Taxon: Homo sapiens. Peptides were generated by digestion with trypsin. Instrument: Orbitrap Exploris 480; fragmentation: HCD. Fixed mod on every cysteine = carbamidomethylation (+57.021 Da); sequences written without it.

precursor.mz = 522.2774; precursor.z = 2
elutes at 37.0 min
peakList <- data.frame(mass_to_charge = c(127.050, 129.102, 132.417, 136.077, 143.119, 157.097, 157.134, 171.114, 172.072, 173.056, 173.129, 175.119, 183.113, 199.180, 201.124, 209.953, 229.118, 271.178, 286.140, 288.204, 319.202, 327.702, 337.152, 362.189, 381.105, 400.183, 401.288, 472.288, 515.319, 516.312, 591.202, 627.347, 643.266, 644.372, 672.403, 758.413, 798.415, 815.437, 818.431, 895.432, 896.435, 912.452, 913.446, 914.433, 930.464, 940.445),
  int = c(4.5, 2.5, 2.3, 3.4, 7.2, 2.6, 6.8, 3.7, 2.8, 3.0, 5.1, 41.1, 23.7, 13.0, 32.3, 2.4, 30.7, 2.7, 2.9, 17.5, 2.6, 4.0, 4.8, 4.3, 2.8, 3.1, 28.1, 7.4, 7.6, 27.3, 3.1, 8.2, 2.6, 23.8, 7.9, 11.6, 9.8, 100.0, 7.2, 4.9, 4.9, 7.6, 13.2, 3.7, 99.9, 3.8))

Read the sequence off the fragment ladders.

A neutral mass of 1042.540 Da follows from the precursor at m/z 522.2774 with charge 2+.

y ladder, read from the C-terminal end, beginning with water plus a proton (19.018):
y1 175.119: +156.101 = R
y2 288.204: +113.085 = L/I
y3 401.288: +113.084 = L/I
y4 516.312: +115.024 = D
y5 644.372: +128.060 = Q
y6 758.413: +114.041 = N
y7 815.437: +57.024 = G
y8 930.464: +115.027 = D
Last y -> MH+ (whole peptide): 113.08 = L/I

b series, reading in from the N-terminus, initial value a proton (1.007):
b2 229.118: +228.111 = a gap that fits D + L/I, or E + V, or M + P (order open)
b3 286.140: +57.022 = G
b4 400.183: +114.043 = N
b6 643.266: +243.083 = a gap that fits D + Q, or E + N, or G + W (order open)
Last b ion to whole peptide (MH+, less water): 382.27 = residues left unassigned

The match is the peptide LDGNQDLIR. Its calculated mass is 1042.541 Da. The ladders do not distinguish L from I.

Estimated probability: 99%
Peaks accounted for: 172.072: int. GN, 173.056: int. DG, 175.119: y1, 201.124: a2, 229.118: b2, 271.178: y2-NH3, 286.140: b3, 288.204: y2, 400.183: b4, 401.288: y3, 516.312: y4, 627.347: y5-NH3, 643.266: b6, 644.372: y5, 758.413: y6, 798.415: y7-NH3, 815.437: y7, 912.452: y8-H2O, 913.446: y8-NH3, 930.464: y8